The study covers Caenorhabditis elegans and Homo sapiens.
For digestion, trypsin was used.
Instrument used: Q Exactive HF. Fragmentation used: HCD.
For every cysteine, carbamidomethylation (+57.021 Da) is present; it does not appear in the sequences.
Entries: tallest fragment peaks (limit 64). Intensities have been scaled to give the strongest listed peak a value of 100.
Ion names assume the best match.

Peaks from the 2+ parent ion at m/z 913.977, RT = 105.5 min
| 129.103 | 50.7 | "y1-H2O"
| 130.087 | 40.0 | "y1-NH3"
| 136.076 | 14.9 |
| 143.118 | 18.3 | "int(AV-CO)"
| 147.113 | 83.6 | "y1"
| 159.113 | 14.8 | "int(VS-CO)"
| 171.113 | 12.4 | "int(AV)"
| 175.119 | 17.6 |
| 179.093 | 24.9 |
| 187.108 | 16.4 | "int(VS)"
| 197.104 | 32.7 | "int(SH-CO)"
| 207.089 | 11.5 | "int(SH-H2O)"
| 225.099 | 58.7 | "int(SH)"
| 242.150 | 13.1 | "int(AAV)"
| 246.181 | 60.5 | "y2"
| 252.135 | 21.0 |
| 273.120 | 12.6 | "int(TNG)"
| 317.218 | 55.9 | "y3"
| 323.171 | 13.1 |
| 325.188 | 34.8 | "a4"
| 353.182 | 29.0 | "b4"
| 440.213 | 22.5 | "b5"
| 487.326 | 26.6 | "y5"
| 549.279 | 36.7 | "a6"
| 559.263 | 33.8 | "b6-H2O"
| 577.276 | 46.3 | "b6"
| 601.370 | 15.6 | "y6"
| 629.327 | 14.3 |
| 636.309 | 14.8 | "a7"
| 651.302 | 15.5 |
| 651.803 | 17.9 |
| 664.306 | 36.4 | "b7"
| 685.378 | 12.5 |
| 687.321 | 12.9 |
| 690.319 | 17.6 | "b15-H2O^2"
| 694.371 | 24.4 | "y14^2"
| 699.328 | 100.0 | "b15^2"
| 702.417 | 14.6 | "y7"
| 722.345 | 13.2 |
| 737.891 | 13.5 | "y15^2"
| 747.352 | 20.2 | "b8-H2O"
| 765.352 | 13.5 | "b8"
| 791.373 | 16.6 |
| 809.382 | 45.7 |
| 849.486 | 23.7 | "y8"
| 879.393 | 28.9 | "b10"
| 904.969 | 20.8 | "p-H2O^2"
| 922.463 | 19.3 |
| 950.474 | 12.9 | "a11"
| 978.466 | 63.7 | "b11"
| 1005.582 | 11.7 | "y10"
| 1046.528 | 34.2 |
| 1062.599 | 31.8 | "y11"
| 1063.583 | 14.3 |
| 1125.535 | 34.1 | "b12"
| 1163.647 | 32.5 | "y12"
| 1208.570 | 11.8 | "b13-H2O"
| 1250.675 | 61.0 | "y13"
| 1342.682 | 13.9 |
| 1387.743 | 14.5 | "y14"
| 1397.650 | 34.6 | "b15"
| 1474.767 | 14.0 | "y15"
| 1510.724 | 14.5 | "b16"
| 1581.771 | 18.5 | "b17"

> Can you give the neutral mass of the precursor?
1825.939 Da, the result of (m/z minus 1.00728) times 2.

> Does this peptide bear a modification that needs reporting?
Reportable modification: yes; cyclisation to pyroglutamate on the N-terminus.

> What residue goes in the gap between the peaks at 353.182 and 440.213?
A difference of 87.031 is observed; it matches serine (S), residue mass 87.032.

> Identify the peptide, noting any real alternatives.
[Gln->pyro-Glu]-QAAVSHSTGGVFTNGLAVK
Certainty: 99%

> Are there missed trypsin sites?
None were missed.

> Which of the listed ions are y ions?
y1, y2, y3, y5, y6, y7, y8, y10, y11, y12, y13, y14 and y15.